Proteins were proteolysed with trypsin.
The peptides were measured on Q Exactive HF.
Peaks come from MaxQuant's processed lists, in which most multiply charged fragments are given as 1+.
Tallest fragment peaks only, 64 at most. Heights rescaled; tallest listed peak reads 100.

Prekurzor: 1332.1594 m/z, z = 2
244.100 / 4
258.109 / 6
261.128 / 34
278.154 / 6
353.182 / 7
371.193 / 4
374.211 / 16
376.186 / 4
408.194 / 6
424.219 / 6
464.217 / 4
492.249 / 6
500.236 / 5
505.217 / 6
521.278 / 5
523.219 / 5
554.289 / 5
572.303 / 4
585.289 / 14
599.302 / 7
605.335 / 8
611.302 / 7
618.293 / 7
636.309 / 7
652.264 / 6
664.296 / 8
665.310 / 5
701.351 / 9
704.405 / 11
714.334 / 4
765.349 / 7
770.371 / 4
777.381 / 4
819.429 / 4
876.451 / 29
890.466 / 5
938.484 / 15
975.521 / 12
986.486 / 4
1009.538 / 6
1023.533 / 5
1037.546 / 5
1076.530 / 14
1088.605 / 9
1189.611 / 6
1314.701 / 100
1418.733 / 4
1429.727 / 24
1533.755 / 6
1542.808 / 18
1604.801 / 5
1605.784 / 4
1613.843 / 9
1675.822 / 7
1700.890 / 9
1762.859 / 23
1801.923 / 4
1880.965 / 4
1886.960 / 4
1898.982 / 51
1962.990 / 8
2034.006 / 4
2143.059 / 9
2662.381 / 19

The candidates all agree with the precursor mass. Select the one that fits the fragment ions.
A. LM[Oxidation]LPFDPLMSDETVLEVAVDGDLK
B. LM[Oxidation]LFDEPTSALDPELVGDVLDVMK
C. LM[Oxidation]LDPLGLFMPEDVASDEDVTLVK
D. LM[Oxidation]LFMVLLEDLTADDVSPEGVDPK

B, peptide LM[Oxidation]LFDEPTSALDPELVGDVLDVMK. Matched b and y ion counts: 3 for A, 21 for B, 3 for C and 5 for D.

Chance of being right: 99%
Fragment annotation: 261.128: b2; 278.154: y2; 371.193: internal VGDV; 374.211: b3; 376.186: internal LFD; 408.194: internal M[Oxidation]LF; 492.249: y4; 521.278: b4; 523.219: internal M[Oxidation]LFD; 585.289: internal PTSALD; 605.335: y5; 611.302: internal PELVGD; 618.293: b5-H2O; 636.309: b5; 701.351: b6-CH4SO; 704.405: y6; 765.349: b6; 819.429: y7; 876.451: y8; 975.521: y9; 986.486: b9-CH4SO; 1088.605: y10; 1314.701: y12; 1429.727: y13; 1542.808: y14; 1613.843: y15; 1700.890: y16; 1801.923: y17; 1880.965: y18-H2O; 1898.982: y18; 2143.059: y20